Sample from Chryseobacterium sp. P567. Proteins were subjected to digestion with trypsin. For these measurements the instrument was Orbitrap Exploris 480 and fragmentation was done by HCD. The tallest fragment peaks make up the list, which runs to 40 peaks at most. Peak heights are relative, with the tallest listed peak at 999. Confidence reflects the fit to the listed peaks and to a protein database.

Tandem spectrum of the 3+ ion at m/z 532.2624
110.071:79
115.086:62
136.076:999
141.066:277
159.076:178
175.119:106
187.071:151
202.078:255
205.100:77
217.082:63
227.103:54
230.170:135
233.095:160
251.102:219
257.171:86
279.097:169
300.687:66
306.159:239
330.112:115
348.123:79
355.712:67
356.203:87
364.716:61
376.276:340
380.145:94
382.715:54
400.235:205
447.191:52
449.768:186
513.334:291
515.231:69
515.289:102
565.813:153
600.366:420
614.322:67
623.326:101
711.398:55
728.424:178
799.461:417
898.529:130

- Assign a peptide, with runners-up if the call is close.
  * ADYDTMVAQSHK(+229.16) (secure)

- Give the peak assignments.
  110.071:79 H immonium
115.086:62 ?
136.076:999 Y immonium
141.066:277 ?
159.076:178 a(2)
175.119:106 ?
187.071:151 b(2)
202.078:255 ?
205.100:77 internal TM-CO
217.082:63 internal DT
227.103:54 ?
230.170:135 whole tag
233.095:160 internal TM
251.102:219 internal DY-CO
257.171:86 y(2)^2
279.097:169 internal DY
300.687:66 y(3)^2
306.159:239 ?
330.112:115 internal DTM-H2O
348.123:79 internal DTM
355.712:67 y(4)-H2O^2
356.203:87 y(4)-NH3^2
364.716:61 y(4)^2
376.276:340 y(1)
380.145:94 internal YDT
382.715:54 ?
400.235:205 y(5)^2
447.191:52 internal DTMV
449.768:186 y(6)^2
513.334:291 y(2)
515.231:69 ?
515.289:102 y(7)^2
565.813:153 y(8)^2
600.366:420 y(3)
614.322:67 y(9)-H2O^2
623.326:101 y(9)^2
711.398:55 y(4)-NH3
728.424:178 y(4)
799.461:417 y(5)
898.529:130 y(6)

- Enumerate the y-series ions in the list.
  y1, y2, y3, y4, y5, y6, y7, y8 and y9.

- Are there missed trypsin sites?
  Count: 0.

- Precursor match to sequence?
  Error in ppm: -0.4 (calculated m/z 532.2626).

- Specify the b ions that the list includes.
  b2.